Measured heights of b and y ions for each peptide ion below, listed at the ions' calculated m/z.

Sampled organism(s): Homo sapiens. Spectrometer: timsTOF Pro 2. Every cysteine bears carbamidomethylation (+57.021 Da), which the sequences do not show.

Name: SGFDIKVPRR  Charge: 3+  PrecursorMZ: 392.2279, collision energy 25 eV
328.222: 649 <y5^2>
384.764: 999 <y6^2>
428.273: 844 <y3>
442.277: 773 <y7^2>
527.341: 155 <y4>
544.322: 258 <y9^2>
655.436: 113 <y5>
768.520: 124 <y6>
883.547: 360 <y7>

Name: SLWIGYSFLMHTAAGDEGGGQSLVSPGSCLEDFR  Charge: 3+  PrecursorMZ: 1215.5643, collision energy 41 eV
322.187: 294 <y2>
387.203: 558 <b3>
437.214: 176 <y3>
500.287: 323 <b4>
540.743: 705 <y9^2>
566.257: 367 <y4>
584.259: 838 <y10^2>
679.341: 881 <y5>
826.391: 147 <y15^2>
839.372: 162 <y6>
954.472: 543 <b8>
1067.556: 411 <b9>
1069.476: 162 <y21^2>
1080.478: 999 <y9>
1089.999: 485 <b21^2>
1133.515: 940 <b22^2>
1167.510: 867 <y10>
1190.057: 353 <b23^2>
1239.592: 176 <b24^2>
1266.578: 338 <y11>
1283.108: 235 <b25^2>
1335.655: 676 <b11>
1463.161: 426 <y28^2>
1466.694: 147 <y13>
1507.740: 558 <b13>
1540.218: 309 <b30^2>

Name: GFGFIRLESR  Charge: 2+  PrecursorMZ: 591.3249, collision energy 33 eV
205.097: 886 <b2>
262.119: 999 <b3>
262.151: 210 <y2>
391.194: 725 <y3>
409.187: 161 <b4>
504.278: 951 <y4>
678.372: 483 <b6>
920.499: 725 <b8>

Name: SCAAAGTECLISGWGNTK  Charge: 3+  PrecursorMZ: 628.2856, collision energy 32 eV
248.070: 79 <b2>
248.160: 389 <y2>
319.107: 341 <b3>
390.144: 182 <b4>
419.225: 325 <y4>
461.181: 444 <b5>
568.282: 174 <y10^2>
605.304: 317 <y5>
619.250: 87 <b7>
662.326: 396 <y6>
748.293: 79 <b8>
749.358: 999 <y7>
862.442: 95 <y8>
908.324: 87 <b9>
975.526: 341 <y9>
1021.408: 87 <b10>
1135.556: 95 <y10>

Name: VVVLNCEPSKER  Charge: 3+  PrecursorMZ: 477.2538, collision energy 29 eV
453.211: 538 <y7^2>
510.232: 278 <y8^2>
519.289: 310 <y4>
566.774: 455 <y9^2>
616.341: 999 <y5>
685.370: 164 <b6>
745.384: 600 <y6>
905.415: 228 <y7>
1019.457: 367 <y8>

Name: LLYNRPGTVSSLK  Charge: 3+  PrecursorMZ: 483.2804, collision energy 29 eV
347.229: 560 <y3>
434.261: 670 <y4>
458.256: 560 <b8^2>
529.801: 719 <y10^2>
533.329: 999 <y5>
594.822: 767 <b11^2>
611.333: 512 <y11^2>
634.377: 305 <y6>
660.383: 292 <b5>
667.875: 804 <y12^2>
788.451: 731 <y8>
1221.659: 305 <y11>

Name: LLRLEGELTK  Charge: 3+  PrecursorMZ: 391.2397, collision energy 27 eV
248.160: 866 <y2>
361.245: 666 <y3>
383.277: 999 <b3>
529.814: 666 <y9^2>
547.309: 583 <y5>
625.403: 416 <b5>
811.467: 516 <b7>

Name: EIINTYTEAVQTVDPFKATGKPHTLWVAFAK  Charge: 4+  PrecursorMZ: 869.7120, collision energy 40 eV
243.134: 999 <b2>
268.166: 157 <y5^2>
356.218: 157 <b3>
436.255: 728 <y4>
571.309: 856 <b5>
585.327: 314 <y10^2>
721.403: 428 <y6>
935.535: 185 <y8>
950.036: 400 <y17^2>
1007.549: 557 <y18^2>
1057.083: 157 <y19^2>
1061.539: 300 <b19^2>
1107.607: 342 <y20^2>
1171.636: 414 <y21^2>
1221.171: 585 <y22^2>
1256.689: 143 <y23^2>
1321.210: 400 <y24^2>
1321.677: 871 <b24^2>
1371.734: 157 <y25^2>